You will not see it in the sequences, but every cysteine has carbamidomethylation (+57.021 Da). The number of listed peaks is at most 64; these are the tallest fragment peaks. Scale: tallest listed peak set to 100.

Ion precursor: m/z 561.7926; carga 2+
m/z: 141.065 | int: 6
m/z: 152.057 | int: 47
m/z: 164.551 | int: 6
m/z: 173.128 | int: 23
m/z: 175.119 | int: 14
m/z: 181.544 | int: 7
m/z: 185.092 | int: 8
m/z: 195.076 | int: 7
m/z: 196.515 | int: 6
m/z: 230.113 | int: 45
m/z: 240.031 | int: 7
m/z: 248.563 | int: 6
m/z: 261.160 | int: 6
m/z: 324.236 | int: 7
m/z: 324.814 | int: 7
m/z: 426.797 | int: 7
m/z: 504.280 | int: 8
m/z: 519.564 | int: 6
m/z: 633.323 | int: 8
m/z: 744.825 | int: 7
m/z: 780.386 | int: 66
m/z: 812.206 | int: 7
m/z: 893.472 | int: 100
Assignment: TQLFEELSR
Confidence: near certain, 99%
Mods: none
Calculated mass: 1121.5717 Da
Precursor mass error: -0.9 ppm
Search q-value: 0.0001
Neutral mass: 1121.571 Da
Stretches of unproven order: T1-Q2, E6-S8
Peaks accounted for: y1+ at 175.119; b2+ at 230.113; int. LF at 261.160; y4+ at 504.280; y5+ at 633.323; y6+ at 780.386; y7+ at 893.472

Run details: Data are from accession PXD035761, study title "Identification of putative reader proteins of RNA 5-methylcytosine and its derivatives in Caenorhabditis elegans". The sample was taken from Caenorhabditis elegans. Sample conditions: material: whole worm lysate, RNA bait pulldown; time: gravid adult; medium: NGM plates with E. coli HB101. For digestion, trypsin was used. Run on Q Exactive. Note that fragments of known charge are reported as if singly charged.